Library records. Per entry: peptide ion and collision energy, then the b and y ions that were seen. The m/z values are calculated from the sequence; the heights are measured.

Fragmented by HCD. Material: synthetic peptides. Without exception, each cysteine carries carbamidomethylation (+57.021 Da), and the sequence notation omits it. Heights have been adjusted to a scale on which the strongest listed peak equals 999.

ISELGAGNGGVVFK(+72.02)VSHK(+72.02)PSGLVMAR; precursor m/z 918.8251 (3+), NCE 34
175.1190	176	y1
201.1234	155	b2
246.1561	23	y2
330.1660	301	b3
377.1966	49	y3
443.2500	25	b4
476.2650	31	y4
500.2715	26	b5
584.3188	36	y10(2+)
627.8348	44	y11(2+)
628.3301	35	b7
677.3690	44	y12(2+)
733.4025	35	y7
777.4271	86	y13(2+)
830.4553	999	y8
850.9612	149	y14(2+)
900.4955	212	y15(2+)
950.0297	42	y16(2+)
978.5404	115	y17(2+)
1007.0511	256	y18(2+)
1030.5714	337	y9
1064.0726	106	y19(2+)
1092.5834	416	y20(2+)
1128.1019	112	y21(2+)
1156.6127	459	y22(2+)
1167.6302	229	y10
1213.1547	72	y23(2+)
1254.6624	545	y11
1353.7307	311	y12
1553.8468	129	y13
1700.9153	142	y14
1799.9836	65	y15

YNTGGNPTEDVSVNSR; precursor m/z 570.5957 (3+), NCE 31
175.1190	613	y1
262.1510	120	y2
278.1135	160	b2
376.1939	118	y3
379.1612	19	b3
436.1827	38	b4
475.2623	165	y4
503.7436	10	y9(2+)
562.2944	999	y5
607.2471	170	b6
637.8022	40	y12(2+)
661.3628	147	y6
704.2998	20	b7
776.3897	294	y7
805.3475	21	b8
905.4323	259	y8
934.3901	44	b9
1006.4800	57	y9
1049.4170	60	b10
1103.5327	58	y10

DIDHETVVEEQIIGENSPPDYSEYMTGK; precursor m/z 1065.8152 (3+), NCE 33
147.1128	122	y1
204.1343	216	y2
229.1183	121	b2
305.1819	331	y3
436.2224	190	y4
519.7405	164	b9(2+)
584.2618	159	b10(2+)
595.7554	150	y10(2+)
599.2858	186	y5
610.2467	237	b5
644.2817	705	y11(2+)
704.8332	127	b12(2+)
711.2944	444	b6
728.3284	180	y6
810.3629	627	b7
815.3604	223	y7
909.4312	785	b8
978.4237	182	y8
1038.4739	662	b9
1093.4507	136	y9
1167.5165	452	b10
1190.5034	483	y10
1287.5562	999	y11
1295.5750	825	b11
1374.5883	309	y12
1408.6591	400	b12
1521.7432	181	b13

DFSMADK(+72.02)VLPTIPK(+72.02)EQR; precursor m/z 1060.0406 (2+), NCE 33
175.1190	85	y1
263.1026	59	b2
303.1775	72	y2
350.1347	54	b3
481.1751	17	b4
552.2123	49	b5
667.2392	21	b6
729.3890	384	y5
867.3553	80	b7
943.5207	35	y7
966.4237	35	b8
1040.5735	999	y8
1153.6576	429	y9
1252.7260	210	y10
1452.8420	60	y11
1567.8690	70	y12
1638.9061	37	y13

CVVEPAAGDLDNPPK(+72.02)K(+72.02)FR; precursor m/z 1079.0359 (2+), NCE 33
175.1190	836	y1
322.1874	323	y2
784.3658	292	b8
835.4308	237	y14(2+)
916.5251	946	y6
1030.5680	735	y7
1258.6790	251	y9
1430.7274	638	y11
1501.7645	538	y12
1572.8016	348	y13
1669.8544	999	y14

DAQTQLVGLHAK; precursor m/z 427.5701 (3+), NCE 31
147.1128	497	y1
187.0713	365	b2
218.1499	196	y2
234.6501	13	y4(2+)
263.1608	95	y5(2+)
312.6950	106	y6(2+)
355.2088	397	y3
416.1776	150	b4
433.2664	32	y8(2+)
468.2929	92	y4
483.7902	97	y9(2+)
525.3143	999	y5
544.2361	119	b5
547.8195	13	y10(2+)
583.3380	162	y11(2+)
624.3828	837	y6
657.3203	71	b6
737.4669	306	y7
813.4101	8	b8
865.5254	56	y8
966.5731	9	y9

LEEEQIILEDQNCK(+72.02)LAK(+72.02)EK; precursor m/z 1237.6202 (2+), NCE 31
147.1128	85	y1
243.1339	258	b2
276.1554	335	y2
372.1765	330	b3
476.2715	610	y3
501.2191	207	b4
547.3086	629	y4
629.2777	671	b5
660.3926	270	y5
742.3618	999	b6
753.8589	223	y11(2+)
855.4458	432	b7
860.5088	130	y6
866.9429	111	y13(2+)
907.9275	18	b14(2+)
968.5299	126	b8
1020.5394	2	y7
1097.5725	100	b9
1100.0461	10	b17(2+)
1212.5994	31	b10
1340.6580	5	b11
1614.7316	2	b13
1814.8477	7	b14

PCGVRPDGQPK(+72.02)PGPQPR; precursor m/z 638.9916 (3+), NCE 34
175.1190	26	y1
249.1452	18	y4(2+)
272.1717	29	y2
315.1122	44	b3
326.1823	81	y6(2+)
420.1951	16	b8(2+)
426.2403	18	y7(2+)
474.7667	72	y8(2+)
497.2831	40	y4
554.3045	78	y5
651.3573	999	y6
751.3972	11	y13(2+)
800.9313	7	y14(2+)
829.4421	165	y15(2+)
839.3829	59	b8
851.4734	40	y7
948.5261	160	y8
1133.6062	39	y10
1345.6859	11	y12

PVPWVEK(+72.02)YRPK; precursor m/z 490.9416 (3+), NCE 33
147.1128	460	y1
197.1284	354	b2
244.1656	287	y2
400.2667	93	y3
496.2822	110	y7(2+)
563.3300	328	y4
589.3218	174	y8(2+)
637.8482	572	y9(2+)
763.4461	370	y5
892.4887	882	y6
991.5571	999	y7
1177.6365	384	y8

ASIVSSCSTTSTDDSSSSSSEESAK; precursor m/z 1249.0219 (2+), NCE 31
147.1128	296	y1
159.0764	90	b2
218.1499	279	y2
272.1605	999	b3
305.1819	747	y3
371.2289	866	b4
434.2245	267	y4
458.2609	550	b5
545.2930	77	b6
563.2672	184	y5
705.3236	115	b7
737.3312	117	y7
824.3632	485	y8
893.4033	237	b9
911.3953	202	y9
998.4272	645	y10
1020.3951	50	y20(2+)
1063.9111	94	y21(2+)
1085.4594	349	y11
1113.4453	78	y22(2+)
1200.4862	450	y12
1315.5132	153	y13
1416.5609	813	y14
1503.5929	967	y15
1604.6406	599	y16
1705.6882	229	y17
1792.7203	582	y18
1952.7510	58	y19

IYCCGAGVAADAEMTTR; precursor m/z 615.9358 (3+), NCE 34
175.1190	598	y1
276.1666	110	y2
277.1547	61	b2
377.2143	269	y3
437.1853	86	b3
508.2548	745	y4
637.2974	628	y5
654.2374	76	b5
708.3345	715	y6
725.2745	89	b6
782.2960	530	b7
823.3615	999	y7
881.3644	236	b8
894.3986	791	y8
952.4016	71	b9
965.4357	661	y9

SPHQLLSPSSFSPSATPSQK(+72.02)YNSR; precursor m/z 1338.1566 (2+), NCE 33
322.1510	452	b3
450.2096	423	b4
563.2936	444	b5
676.3777	524	b6
763.4097	311	b7
1051.5167	999	y8
1246.1143	906	y22(2+)
1407.6863	443	y12
1494.7183	353	y13
1912.9036	999	y17
1999.9355	664	y18